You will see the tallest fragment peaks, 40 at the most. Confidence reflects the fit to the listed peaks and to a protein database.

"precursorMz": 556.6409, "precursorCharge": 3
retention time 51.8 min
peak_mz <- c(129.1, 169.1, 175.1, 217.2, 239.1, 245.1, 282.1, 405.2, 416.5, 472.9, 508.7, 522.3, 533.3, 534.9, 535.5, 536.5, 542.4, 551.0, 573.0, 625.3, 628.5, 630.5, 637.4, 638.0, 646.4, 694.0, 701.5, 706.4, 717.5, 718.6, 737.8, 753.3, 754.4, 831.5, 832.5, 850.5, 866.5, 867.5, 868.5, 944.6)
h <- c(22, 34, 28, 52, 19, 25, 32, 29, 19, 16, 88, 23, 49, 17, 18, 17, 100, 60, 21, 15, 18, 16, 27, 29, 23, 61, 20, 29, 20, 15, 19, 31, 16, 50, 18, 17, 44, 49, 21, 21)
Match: [+43.0058]-THIETVINALKTER
ID confidence: 0.60
Other possibilities: n/a
Matched peaks:
- y1, 175.1
- b2, 282.1
- y3, 405.2
- y7++, 416.5
- y8++, 472.9
- y13+++, 508.7
- y9++, 522.3
- y4, 533.3
- precursor-H2O+++, 551.0
- y10++, 573.0
- b5, 625.3
- y11-H2O++ or y5-H2O, 628.5
- y11++, 637.4
- y5, 646.4
- y12++, 694.0
- b6-H2O, 706.4
- y6, 717.5
- y7, 831.5
- y7 iso1, 832.5
- y8, 944.6

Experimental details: Taxon: Mus musculus. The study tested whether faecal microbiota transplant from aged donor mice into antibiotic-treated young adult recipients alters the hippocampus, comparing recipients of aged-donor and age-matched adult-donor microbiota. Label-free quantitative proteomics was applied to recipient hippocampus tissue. Digestion: trypsin. Run on Orbitrap Fusion ETD, fragmented with HCD. Fragments were measured at unit resolution, so match them within 0.5 m/z.